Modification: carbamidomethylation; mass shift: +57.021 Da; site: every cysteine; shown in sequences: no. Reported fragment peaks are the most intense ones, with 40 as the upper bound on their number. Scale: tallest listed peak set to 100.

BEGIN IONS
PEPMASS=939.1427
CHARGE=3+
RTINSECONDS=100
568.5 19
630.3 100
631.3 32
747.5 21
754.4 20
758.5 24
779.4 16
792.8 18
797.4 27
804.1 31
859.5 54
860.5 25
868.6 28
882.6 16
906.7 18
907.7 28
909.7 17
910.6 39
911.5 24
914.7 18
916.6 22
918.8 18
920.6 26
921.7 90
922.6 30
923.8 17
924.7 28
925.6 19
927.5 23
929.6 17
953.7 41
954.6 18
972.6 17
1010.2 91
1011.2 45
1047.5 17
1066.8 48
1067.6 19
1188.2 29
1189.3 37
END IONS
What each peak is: 630.3 (y5) | 758.5 (y6 +K) | 859.5 (y7 +T) | 972.6 (y8 +I) | 568.5 (y9²⁺ +Y) | 747.5 (y13²⁺) | 804.1 (y14²⁺ +I) | 953.7 (y17²⁺ +GLE) | 1010.2 (y18²⁺ +L) | 1066.8 (y19²⁺ +I) | 754.4 (y20³⁺ +K) | 1188.2 (y21²⁺ +D) | 792.8 (y21³⁺) | 797.4 (b7) | 910.6 (b8 +L) | 779.4 (b7-H2O) | 868.6 (y15²⁺ or y23³⁺) | 631.3 (y5 isotope) | 860.5 (y7 isotope) | 911.5 (b8 isotope)
Putative IDs:
1. DN[-17.0265]EVDKILGLEIGADDYITKPFNPR | more likely than not

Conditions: Proteins were subjected to digestion with trypsin. The instrument used was LTQ Orbitrap Velos. Fragments were measured at unit resolution, so match them within 0.5 m/z.